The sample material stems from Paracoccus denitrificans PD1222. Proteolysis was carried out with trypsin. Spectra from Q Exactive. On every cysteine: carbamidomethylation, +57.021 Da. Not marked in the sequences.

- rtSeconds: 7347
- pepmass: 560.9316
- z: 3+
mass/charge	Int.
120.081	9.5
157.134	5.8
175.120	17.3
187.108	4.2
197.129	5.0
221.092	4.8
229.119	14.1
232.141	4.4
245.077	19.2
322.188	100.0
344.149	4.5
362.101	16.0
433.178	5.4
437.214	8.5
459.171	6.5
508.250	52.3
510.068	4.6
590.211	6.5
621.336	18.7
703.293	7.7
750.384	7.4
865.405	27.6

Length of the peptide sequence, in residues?
Residues: 14.

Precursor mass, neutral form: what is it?
Evaluating 3 × (m/z − 1.00728) gives 1679.773 Da.

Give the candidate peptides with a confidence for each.
MDDVELLDEIADFR (confidence 99%)

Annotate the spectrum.
322.188: y2
508.250: y4
865.405: y7
245.077: internal DE
621.336: y5
175.120: y1
362.101: b3
229.119: internal VE
120.081: immonium F
437.214: y3
703.293: b6
750.384: y6
459.171: internal DDVE
590.211: b5

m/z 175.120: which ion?
m/z 175.120 is labelled y1, which refers to the last residue (R), charge 1+.

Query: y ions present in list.
y1, y2, y3, y4, y5, y6 and y7.